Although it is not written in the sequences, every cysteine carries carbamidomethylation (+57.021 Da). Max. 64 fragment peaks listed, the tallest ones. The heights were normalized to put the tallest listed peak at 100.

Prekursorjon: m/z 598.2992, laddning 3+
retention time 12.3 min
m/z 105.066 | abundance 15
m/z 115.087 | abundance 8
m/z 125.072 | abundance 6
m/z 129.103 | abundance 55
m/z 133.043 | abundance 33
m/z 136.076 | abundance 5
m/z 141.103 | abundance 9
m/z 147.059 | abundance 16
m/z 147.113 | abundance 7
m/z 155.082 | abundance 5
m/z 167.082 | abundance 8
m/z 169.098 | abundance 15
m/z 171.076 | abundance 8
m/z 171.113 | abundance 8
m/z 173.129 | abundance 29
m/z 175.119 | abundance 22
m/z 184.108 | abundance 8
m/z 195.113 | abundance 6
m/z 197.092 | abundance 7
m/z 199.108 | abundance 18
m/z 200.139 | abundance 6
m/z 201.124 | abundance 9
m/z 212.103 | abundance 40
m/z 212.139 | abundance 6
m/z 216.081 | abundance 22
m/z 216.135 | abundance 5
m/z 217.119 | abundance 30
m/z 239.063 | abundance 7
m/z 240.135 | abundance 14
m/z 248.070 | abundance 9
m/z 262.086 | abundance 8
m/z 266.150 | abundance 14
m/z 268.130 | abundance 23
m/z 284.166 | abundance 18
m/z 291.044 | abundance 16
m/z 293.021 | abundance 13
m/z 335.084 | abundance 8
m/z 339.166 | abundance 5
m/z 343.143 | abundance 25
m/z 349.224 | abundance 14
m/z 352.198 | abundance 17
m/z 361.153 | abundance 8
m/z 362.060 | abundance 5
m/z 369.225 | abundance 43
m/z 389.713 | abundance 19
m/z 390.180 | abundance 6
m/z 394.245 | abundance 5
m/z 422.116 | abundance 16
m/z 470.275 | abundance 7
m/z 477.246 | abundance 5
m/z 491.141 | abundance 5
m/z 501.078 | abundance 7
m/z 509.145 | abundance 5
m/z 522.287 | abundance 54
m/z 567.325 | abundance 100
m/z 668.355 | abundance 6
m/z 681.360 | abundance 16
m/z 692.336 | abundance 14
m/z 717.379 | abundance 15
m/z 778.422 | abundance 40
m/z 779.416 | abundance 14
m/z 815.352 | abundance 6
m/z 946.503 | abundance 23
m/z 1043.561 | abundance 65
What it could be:
1) (carb)-ISCMSKPPAPNPTPPR 0.60
2) ISCMSK(carb)PPAPNPTPPR 0.40
The peaks do not settle the modification site.
Species: Homo sapiens
Observed mass: 1791.876 Da
Peak labels (top candidate):
a1: 129.103
C(cam) immonium: 133.043
internal-PA-CO: 141.103
internal-PA: 169.098
internal-PT-CO: 171.113
y1: 175.119
internal-PN-CO: 184.108
internal-PP: 195.113
internal-PT: 199.108
internal-PN: 212.103
a2: 216.135
internal-SC: 248.070
internal-PPA: 266.150
y5^2+: 284.166
y3-NH3: 352.198
y3: 369.225
y7^2+: 389.713
internal-KPPA: 394.245
y4: 470.275
internal-PPAPN: 477.246
y10^2+: 522.287
y5: 567.325
y6: 681.360
y7: 778.422
y9: 946.503
y10: 1043.561

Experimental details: Organism: Homo sapiens. Conditions of this sample: run type: fraction series; material: post-mortem brain tissue; clinical group: dementia; fraction: ERLIC fraction 04. The sample was digested using trypsin. Tandem mass spectra were obtained by HCD.